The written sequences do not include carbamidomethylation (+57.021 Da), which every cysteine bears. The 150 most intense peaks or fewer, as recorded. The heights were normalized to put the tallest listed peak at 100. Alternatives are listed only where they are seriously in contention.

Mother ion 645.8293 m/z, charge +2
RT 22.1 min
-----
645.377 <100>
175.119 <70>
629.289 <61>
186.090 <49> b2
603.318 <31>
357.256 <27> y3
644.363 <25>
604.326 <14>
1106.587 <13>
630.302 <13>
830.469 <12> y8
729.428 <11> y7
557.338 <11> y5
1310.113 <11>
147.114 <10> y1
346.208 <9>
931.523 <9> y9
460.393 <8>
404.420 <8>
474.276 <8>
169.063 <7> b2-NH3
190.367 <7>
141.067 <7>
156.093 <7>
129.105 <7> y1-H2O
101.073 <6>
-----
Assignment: ANSSTTTAAEPLK
Probability: 99%
Calculated mass: 1289.6463 Da | Bonds covered: 7 of 12 | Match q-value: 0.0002 | Protein: Phosphate acetyltransferase (pta, P0A9M8) | Location: 59-71 | Protein's organism: Escherichia coli | Precursor neutral mass: 1289.644 Da | Order taken from the database: A1-N2, T7-A8, A9-E10, P11-L12

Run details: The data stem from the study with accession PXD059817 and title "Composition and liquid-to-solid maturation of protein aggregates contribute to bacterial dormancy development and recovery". The material is from Escherichia coli. Sample conditions: material: cells; extract: insoluble protein aggregates (detergent-washed pellet). Digestion enzyme: trypsin. Measured on Q Exactive HF.